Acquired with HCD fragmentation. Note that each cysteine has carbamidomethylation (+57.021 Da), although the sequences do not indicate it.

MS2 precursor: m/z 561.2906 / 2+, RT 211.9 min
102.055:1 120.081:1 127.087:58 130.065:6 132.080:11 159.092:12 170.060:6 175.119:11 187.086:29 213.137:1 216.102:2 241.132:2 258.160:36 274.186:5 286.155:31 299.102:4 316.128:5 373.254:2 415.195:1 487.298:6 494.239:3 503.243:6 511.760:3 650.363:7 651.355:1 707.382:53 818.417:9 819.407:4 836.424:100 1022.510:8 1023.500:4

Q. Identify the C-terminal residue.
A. The residue is arginine (R).

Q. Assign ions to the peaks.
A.
  175.119 y1
  274.186 y2
  373.254 y3
  487.298 y4
  650.363 y5
  707.382 y6
  836.424 y7
  1022.510 y8
  511.760 y8++
  286.155 b2
  415.195 b3
  818.417 y7-H2O
  819.407 y7-NH3
  503.243 y8-NH3++
  258.160 a2
  316.128 WE internal
  102.055 immonium E
  159.092 immonium W

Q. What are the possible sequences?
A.
1) VWEGYNVVR (prob. 0.99)

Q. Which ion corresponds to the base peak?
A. That's y7 at m/z 836.424, in other words the last 7 residues (EGYNVVR), charge 1+.